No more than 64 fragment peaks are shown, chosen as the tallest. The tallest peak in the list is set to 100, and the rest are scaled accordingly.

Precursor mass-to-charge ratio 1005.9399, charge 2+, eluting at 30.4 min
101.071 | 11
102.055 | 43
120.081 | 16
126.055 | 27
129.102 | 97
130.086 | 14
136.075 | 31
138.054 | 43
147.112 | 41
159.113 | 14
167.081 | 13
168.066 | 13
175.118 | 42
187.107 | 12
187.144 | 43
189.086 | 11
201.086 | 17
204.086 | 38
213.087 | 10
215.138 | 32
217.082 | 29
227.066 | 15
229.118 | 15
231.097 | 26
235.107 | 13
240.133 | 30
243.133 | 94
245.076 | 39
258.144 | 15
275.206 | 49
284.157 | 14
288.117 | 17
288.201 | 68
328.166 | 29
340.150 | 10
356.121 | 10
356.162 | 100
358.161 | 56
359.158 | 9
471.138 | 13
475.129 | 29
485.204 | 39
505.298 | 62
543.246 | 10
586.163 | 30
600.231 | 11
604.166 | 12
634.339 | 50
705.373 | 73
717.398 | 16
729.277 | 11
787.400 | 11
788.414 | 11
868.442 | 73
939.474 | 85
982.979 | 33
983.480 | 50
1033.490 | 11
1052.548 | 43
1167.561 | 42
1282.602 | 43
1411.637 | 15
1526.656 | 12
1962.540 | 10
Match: (pyro)-QMLEDEDDLAYAETEKK 90%
Chemical formula: C85H131N19O35S
Calculated monoisotopic mass: 2009.8776 Da
Share of listed intensity explained: 51%
Protein: Cytoplasmic dynein 1 heavy chain 1 (DYNC1H1, Q14204)
Protein positions: 4347-4363
Protein's organism: Homo sapiens
Measured neutral mass: 2009.865 Da
Stretches of unproven order: Q1-L3, T14-E15
Assigned peaks: imm(Q) 101.071, imm(E) 102.055, y_1-H2O 129.102, y_1-NH3 130.086, imm(Y) 136.075, y_1 147.112, y_2 275.206, a_3 328.166, int LED-H2O 340.150, b_3 356.162, int LED 358.161, int DEDD 475.129, b_4 485.204, y_4 505.298, b_5 600.231, y_5 634.339, y_6 705.373, b_6 729.277, y_7 868.442, y_8 939.474, y_9 1052.548, y_11 1282.602, y_12 1411.637, y_13 1526.656

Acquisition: Sampled organism(s): Homo sapiens. Recorded for this sample: run type: fraction series; material: post-mortem brain tissue; clinical group: dementia; fraction: ERLIC fraction 17. The technique used to fragment the peptides was HCD.